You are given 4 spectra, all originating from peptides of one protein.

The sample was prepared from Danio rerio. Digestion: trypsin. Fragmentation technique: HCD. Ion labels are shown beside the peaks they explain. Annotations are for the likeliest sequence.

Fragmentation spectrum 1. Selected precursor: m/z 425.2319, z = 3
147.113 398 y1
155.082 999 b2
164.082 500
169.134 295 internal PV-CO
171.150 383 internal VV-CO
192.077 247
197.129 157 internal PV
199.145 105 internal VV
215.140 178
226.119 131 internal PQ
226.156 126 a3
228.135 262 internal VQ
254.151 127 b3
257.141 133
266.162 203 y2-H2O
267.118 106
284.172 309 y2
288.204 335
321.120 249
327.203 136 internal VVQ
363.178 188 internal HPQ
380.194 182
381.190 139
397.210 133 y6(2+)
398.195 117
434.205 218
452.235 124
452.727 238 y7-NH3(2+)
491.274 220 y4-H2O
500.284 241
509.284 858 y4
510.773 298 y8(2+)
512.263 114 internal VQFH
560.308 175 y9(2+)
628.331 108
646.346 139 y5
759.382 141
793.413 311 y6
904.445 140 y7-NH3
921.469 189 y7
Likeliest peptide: GPVVQFHPQHK, 99%

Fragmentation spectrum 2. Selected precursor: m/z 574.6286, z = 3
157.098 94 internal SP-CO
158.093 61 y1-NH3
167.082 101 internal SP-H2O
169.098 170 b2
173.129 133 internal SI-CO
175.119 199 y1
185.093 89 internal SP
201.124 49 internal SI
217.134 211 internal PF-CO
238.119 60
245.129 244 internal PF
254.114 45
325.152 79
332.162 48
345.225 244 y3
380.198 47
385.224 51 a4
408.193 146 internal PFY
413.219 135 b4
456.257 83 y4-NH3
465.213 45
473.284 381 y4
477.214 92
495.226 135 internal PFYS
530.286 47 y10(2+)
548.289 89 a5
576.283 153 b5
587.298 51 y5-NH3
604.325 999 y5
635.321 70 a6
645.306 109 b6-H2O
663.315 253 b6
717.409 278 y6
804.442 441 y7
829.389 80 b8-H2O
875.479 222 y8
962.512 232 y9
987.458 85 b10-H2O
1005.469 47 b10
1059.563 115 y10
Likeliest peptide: PAPFYSPSASIMQGLR, 99%

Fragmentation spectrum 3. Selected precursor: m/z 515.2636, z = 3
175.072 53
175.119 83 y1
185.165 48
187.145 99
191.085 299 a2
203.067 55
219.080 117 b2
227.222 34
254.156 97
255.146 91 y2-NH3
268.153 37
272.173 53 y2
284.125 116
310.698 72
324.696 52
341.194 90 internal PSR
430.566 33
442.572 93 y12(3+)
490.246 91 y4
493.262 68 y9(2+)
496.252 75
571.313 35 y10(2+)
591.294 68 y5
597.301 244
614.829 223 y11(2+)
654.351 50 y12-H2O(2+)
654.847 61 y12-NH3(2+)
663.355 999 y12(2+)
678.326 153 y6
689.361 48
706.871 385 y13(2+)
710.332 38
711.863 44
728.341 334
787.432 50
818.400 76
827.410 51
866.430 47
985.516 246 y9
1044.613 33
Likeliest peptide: MSPSRPPLSTSMPR, 99%

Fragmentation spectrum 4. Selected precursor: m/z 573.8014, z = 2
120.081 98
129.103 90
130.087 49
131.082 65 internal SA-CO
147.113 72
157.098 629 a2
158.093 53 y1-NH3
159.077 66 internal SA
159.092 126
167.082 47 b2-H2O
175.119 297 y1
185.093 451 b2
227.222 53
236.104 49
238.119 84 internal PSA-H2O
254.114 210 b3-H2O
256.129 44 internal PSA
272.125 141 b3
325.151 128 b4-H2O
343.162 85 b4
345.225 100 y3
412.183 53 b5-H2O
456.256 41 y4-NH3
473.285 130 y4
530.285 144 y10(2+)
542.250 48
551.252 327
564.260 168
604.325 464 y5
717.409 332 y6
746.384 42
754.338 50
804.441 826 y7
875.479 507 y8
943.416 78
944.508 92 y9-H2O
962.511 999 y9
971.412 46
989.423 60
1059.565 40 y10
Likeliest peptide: SPSASIMQGLR, 99%

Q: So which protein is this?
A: PAT1 homolog 2 (patl2, E7FAC4).

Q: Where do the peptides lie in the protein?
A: MSPSRPPLSTSMPR (278-291), PAPFYSPSASIMQGLR (307-322), SPSASIMQGLR (312-322), GPVVQFHPQHK (325-335).

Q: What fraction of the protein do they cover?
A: Coverage = 41/714 residues = 6%.